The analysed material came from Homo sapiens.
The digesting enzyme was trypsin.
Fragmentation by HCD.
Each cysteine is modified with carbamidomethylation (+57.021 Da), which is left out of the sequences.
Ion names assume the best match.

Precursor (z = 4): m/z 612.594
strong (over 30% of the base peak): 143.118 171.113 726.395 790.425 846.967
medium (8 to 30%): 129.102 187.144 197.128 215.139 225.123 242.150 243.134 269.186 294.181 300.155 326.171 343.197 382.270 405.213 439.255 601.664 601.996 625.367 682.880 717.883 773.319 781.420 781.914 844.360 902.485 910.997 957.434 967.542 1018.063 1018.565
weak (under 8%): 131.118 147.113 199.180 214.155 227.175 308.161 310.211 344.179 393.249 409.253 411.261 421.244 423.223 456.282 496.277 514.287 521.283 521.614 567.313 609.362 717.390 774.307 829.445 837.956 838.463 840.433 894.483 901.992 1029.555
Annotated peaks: y1 (147.113); y2 (294.181); y3 (423.223); y11++ (625.367); y12++ (682.880); y13++ (726.395); y14++ (790.425); y15++ (846.967); y16++ (910.997); y17++ (967.542); y18++ (1018.063); b2 (171.113); b3 (300.155); b5 (514.287); y1-H2O (129.102); y3-H2O (405.213); y13-H2O++ (717.390); y13-NH3++ (717.883); y14-H2O++ (781.420); y14-NH3++ (781.914); y15-H2O++ (837.956); y16-H2O++ (901.992); y16-NH3++ (902.485); b5-H2O (496.277); b6-H2O (609.362); a2 (143.118); int LT-CO (187.144); int LT-H2O (197.128); int LQ-CO (214.155); int LT (215.139); int IE-H2O (225.123); int LQ (242.150); int IE (243.134); int ELT-H2O (326.171); int TLQ (343.197); int ELT (344.179); int LTLQ (456.282); y15-H2O++ isotope (838.463); y18++ isotope (1018.565)
Candidate: GIELTLQIQSDTGVRATLKEFK (high, 99%)
PTMs: none | Monoisotopic mass: 2446.3431 Da | Explained intensity: 77% | From protein: Serine hydroxymethyltransferase, cytosolic (SHMT1, P34896) | Taxon: Homo sapiens | Precursor neutral mass: 2446.347 Da